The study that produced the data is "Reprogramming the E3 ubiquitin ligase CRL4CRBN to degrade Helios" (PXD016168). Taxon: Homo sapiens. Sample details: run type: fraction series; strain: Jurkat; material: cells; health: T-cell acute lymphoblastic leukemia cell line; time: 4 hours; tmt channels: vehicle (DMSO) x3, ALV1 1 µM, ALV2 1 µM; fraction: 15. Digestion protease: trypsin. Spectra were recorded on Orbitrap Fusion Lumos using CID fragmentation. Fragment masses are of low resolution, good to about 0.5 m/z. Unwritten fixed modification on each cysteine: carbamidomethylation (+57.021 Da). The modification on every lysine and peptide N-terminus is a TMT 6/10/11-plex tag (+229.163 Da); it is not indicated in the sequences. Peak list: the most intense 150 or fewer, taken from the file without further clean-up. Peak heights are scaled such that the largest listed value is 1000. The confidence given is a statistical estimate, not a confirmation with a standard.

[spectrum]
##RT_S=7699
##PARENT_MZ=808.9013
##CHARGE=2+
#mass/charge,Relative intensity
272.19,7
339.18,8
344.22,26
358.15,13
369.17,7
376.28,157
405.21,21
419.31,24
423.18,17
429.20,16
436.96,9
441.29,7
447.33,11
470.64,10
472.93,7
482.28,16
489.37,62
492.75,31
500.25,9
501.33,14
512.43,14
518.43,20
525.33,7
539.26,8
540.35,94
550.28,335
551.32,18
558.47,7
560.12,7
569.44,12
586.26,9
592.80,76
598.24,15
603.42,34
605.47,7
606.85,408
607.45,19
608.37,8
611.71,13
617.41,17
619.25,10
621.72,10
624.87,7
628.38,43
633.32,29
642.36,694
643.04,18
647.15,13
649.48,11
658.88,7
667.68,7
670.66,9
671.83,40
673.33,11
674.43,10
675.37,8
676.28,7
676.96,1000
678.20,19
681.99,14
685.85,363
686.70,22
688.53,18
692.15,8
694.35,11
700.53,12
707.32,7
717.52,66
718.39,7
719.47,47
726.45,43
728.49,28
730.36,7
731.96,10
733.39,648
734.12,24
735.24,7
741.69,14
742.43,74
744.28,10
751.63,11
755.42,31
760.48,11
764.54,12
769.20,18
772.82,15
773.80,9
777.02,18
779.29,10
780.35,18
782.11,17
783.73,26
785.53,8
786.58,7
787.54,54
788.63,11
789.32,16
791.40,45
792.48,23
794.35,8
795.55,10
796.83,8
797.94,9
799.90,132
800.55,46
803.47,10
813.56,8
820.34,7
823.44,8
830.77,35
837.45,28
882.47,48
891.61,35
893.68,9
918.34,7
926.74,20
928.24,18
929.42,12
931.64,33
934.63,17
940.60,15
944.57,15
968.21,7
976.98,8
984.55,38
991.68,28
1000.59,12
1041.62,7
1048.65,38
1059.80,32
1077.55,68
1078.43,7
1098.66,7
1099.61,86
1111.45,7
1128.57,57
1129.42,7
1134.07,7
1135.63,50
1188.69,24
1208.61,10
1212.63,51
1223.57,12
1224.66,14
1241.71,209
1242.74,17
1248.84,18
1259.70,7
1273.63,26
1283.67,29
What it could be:
  NPVHCFDLASLD	99%
Error: +0.8 ppm
Intensity explained: 36%
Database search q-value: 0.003
From protein: Ribosomal RNA-processing protein 8 (RRP8, O43159)
Location: 328-339
Specificity: one end was not made by the enzyme
Order taken from the database: P2-V3, H4-C5, L11-D12
Peak labels: 642.36 b9^2+, 606.85 b8^2+, 685.85 b10^2+, 550.28 b7^2+, 799.90 parent-H2O^2+, 540.35 b3, 1099.61 b7, 1077.55 y9, 1212.63 b8, 984.55 b6, 1283.67 b9, 633.32 y6, 837.45 b5, 344.22 b1, 1273.63 y11, 405.21 y4, 1078.43 y9 isotope